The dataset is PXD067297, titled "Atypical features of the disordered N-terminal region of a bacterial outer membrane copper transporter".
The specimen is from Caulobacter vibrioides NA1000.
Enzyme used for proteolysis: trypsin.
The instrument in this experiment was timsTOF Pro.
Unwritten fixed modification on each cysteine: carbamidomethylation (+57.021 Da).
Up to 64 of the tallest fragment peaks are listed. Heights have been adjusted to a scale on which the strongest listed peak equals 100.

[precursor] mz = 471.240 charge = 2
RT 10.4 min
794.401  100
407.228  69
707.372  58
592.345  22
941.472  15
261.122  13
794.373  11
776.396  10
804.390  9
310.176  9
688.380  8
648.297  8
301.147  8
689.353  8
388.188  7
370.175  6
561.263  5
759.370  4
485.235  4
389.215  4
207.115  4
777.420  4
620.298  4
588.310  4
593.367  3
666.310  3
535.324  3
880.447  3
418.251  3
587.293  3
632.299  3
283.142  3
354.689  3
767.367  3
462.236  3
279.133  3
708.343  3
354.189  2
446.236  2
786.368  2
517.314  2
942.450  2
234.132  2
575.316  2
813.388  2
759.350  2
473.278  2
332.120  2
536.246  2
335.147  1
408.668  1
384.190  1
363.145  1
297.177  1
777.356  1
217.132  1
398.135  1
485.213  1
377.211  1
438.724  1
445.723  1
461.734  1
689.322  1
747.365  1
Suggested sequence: FSDGKPYK (prob. 0.99)
Molecular formula: C44H64N10O13
Calculated monoisotopic mass: 940.4654 Da
Cleavages seen: 6 of 7
Protein: Acetyl-coenzyme A carboxylase carboxyl transferase subunit beta (accD, B8H660)
Protein positions: 106-113
Precursor neutral mass: 940.465 Da
Fragment ions:
794.401  100 y7+
407.228  69 y3+
707.372  58 y6+
592.345  22 y5+
941.472  15 prec+
261.122  13 internal PY
794.373  11 unassigned
776.396  10 y7-H2O+
804.390  9 unassigned
310.176  9 y2+
688.380  8 unassigned
648.297  8 unassigned
301.147  8 unassigned
689.353  8 unassigned
388.188  7 unassigned
370.175  6 unassigned
561.263  5 unassigned
759.370  4 unassigned
485.235  4 unassigned
389.215  4 y3-H2O+
207.115  4 a2+
777.420  4 unassigned
620.298  4 unassigned
588.310  4 unassigned
593.367  3 unassigned
666.310  3 unassigned
535.324  3 y4+
880.447  3 unassigned
418.251  3 unassigned
587.293  3 unassigned
632.299  3 b6+
283.142  3 unassigned
354.689  3 unassigned
767.367  3 unassigned
462.236  3 prec-H2O++
279.133  3 unassigned
708.343  3 unassigned
354.189  2 y6++
446.236  2 internal GKPY
786.368  2 unassigned
517.314  2 y4-H2O+
942.450  2 unassigned
234.132  2 unassigned
575.316  2 y5-NH3+
813.388  2 unassigned
759.350  2 unassigned
473.278  2 unassigned
332.120  2 b3-H2O+
536.246  2 unassigned
335.147  1 unassigned
408.668  1 unassigned
384.190  1 unassigned
363.145  1 unassigned
297.177  1 unassigned
777.356  1 b7-H2O+
217.132  1 unassigned
398.135  1 unassigned
485.213  1 unassigned
377.211  1 unassigned
438.724  1 unassigned
445.723  1 unassigned
461.734  1 unassigned
689.322  1 unassigned
747.365  1 unassigned